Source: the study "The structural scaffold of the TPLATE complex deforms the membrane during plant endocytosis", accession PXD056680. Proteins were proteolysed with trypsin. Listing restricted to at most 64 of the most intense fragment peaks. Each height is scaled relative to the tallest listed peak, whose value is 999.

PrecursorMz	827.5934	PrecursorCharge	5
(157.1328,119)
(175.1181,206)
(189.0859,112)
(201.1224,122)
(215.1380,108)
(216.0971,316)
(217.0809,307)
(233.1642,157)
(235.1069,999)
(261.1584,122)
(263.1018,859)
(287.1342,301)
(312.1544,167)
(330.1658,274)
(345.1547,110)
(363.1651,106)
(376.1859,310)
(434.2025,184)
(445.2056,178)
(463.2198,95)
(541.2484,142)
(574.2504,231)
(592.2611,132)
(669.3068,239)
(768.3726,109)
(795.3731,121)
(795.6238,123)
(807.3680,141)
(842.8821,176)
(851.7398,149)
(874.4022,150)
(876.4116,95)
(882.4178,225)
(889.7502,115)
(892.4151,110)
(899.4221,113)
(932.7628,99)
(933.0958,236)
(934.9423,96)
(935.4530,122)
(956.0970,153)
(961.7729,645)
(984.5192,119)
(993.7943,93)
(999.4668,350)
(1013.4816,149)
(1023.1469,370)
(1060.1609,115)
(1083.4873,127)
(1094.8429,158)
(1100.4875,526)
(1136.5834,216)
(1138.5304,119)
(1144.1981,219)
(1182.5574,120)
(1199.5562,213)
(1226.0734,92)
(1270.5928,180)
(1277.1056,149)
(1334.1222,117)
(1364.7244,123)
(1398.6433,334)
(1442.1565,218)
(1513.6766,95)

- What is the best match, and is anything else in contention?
  DFLSEIFSQAISEDTSTVRPYPHDGAAVSMNVQNHDR, very strong

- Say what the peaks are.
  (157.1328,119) unknown
(175.1181,206) y1
(189.0859,112) TS internal
(201.1224,122) LS internal
(215.1380,108) unknown
(216.0971,316) SQ internal
(217.0809,307) SE internal
(233.1642,157) FL-CO internal
(235.1069,999) a2
(261.1584,122) FL internal
(263.1018,859) b2
(287.1342,301) SQA internal
(312.1544,167) LSE-H2O internal
(330.1658,274) LSE internal
(345.1547,110) FSQ-H2O internal
(363.1651,106) FSQ internal
(376.1859,310) b3
(434.2025,184) FSQA internal
(445.2056,178) b4-H2O
(463.2198,95) b4
(541.2484,142) y4
(574.2504,231) b5-H2O
(592.2611,132) b5
(669.3068,239) y5
(768.3726,109) y6
(795.3731,121) unknown
(795.6238,123) unknown
(807.3680,141) unknown
(842.8821,176) unknown
(851.7398,149) unknown
(874.4022,150) y16 2+
(876.4116,95) unknown
(882.4178,225) y7
(889.7502,115) y24 3+
(892.4151,110) unknown
(899.4221,113) unknown
(932.7628,99) y25 3+
(933.0958,236) y25 3+ iso1
(934.9423,96) unknown
(935.4530,122) unknown
(956.0970,153) unknown
(961.7729,645) y26 3+
(984.5192,119) unknown
(993.7943,93) unknown
(999.4668,350) y27 3+
(1013.4816,149) unknown
(1023.1469,370) y28 3+
(1060.1609,115) unknown
(1083.4873,127) unknown
(1094.8429,158) y30 3+
(1100.4875,526) y9
(1136.5834,216) unknown
(1138.5304,119) b10
(1144.1981,219) unknown
(1182.5574,120) y21 2+
(1199.5562,213) y10
(1226.0734,92) y22 2+
(1270.5928,180) y11
(1277.1056,149) unknown
(1334.1222,117) y24 2+
(1364.7244,123) unknown
(1398.6433,334) y13
(1442.1565,218) y26 2+
(1513.6766,95) y14

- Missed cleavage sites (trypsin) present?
  No site was missed.